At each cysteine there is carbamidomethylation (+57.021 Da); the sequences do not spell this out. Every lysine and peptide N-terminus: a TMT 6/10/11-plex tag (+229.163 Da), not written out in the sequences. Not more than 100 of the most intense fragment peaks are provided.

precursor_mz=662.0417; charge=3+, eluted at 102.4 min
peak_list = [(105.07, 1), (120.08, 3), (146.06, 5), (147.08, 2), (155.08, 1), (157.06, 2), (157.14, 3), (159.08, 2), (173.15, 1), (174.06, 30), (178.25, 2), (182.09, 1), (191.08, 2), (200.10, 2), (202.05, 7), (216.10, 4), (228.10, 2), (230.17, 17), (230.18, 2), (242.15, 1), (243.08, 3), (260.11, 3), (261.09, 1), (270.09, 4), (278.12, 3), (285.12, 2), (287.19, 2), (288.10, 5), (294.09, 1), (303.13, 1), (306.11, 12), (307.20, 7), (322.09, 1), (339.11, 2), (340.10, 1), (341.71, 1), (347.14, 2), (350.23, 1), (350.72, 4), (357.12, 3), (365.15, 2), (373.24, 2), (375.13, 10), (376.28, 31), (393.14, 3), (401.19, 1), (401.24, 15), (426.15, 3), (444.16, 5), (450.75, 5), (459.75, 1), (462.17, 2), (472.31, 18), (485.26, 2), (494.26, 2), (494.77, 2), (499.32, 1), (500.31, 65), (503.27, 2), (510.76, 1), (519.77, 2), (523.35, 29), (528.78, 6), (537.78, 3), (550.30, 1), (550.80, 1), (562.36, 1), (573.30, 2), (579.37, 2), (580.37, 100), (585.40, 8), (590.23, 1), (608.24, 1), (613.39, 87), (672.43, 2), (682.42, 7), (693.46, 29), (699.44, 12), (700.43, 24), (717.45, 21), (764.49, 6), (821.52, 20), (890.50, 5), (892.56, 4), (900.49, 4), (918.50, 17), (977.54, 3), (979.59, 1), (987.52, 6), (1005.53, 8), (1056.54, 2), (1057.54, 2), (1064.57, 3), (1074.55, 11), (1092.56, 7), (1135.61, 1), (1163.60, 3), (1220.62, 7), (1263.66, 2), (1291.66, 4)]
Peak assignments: 120.08 F immonium, 159.08 int SA, 200.10 int AGA, 216.10 int SAG, 230.17 tag ion, 242.15 int GAL, 278.12 int SW(diox)-CO, 287.19 b1, 288.10 int SW(diox)-H2O, 303.13 int SSAG, 306.11 int SW(diox), 373.24 a2, 375.13 int SW(diox)S-H2O, 376.28 y1, 393.14 int SW(diox)S, 401.24 b2, 472.31 a3, 500.31 b3, 523.35 y2, 562.36 y3-H2O, 580.37 y3, 585.40 a4, 613.39 b4, 672.43 a5, 682.42 b5-H2O, 693.46 y4, 700.43 b5, 764.49 y5, 821.52 y6, 890.50 a6, 892.56 y7, 900.49 b6-H2O, 918.50 b6, 977.54 a7, 979.59 y8, 987.52 b7-H2O, 1005.53 b7, 1064.57 a8, 1074.55 b8-H2O, 1092.56 b8, 1135.61 a9, 1163.60 b9, 1220.62 b10, 1263.66 a11, 1291.66 b11
Possible identities: {"GNVISW(diox)SSAGALGFK": "fairly high, 90%"}
Chemical formula: C84[13C]8H144N20[15N]2O26
Theoretical neutral mass: 1983.0831 Da
Precursor mass error: +10.1 ppm
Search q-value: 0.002
Protein match: Small ribosomal subunit protein uS11 (rpsK, B8G1Z2)
Protein positions: 39-53

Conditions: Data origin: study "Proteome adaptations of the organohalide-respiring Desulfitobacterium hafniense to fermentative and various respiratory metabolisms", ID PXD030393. Sampled organism(s): Desulfitobacterium hafniense DCB-2. Conditions of this sample: strain: DCB-2; material: cells; extract: OFF-Gel peptide fraction; fraction: 12. The protease here was trypsin. Acquisition details: instrument Orbitrap Fusion Lumos, fragmentation HCD.